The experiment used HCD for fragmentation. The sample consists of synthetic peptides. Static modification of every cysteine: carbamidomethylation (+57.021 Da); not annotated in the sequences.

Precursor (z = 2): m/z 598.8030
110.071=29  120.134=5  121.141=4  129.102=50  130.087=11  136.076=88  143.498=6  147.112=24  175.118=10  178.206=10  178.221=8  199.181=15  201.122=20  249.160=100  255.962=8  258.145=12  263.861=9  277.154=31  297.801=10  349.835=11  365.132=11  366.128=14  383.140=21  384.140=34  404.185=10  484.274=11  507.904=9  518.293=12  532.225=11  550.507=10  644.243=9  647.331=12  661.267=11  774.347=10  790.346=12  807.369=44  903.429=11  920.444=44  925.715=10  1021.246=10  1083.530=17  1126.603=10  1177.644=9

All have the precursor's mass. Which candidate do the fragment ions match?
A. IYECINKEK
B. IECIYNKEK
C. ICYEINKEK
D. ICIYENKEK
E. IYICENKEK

Pick E, IYICENKEK. b and y ions that find a matching peak: 5 for A, 3 for B, 3 for C, 4 for D and 8 for E.

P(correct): 99%
Fragment annotation:
129.102: y1-H2O
130.087: y1-NH3
136.076: imm. Y
147.112: y1
249.160: a2
258.145: y2-H2O
277.154: b2
404.185: y6++
518.293: y4
647.331: y5
790.346: y6-NH3
807.369: y6
903.429: b7-H2O
920.444: y7
1083.530: y8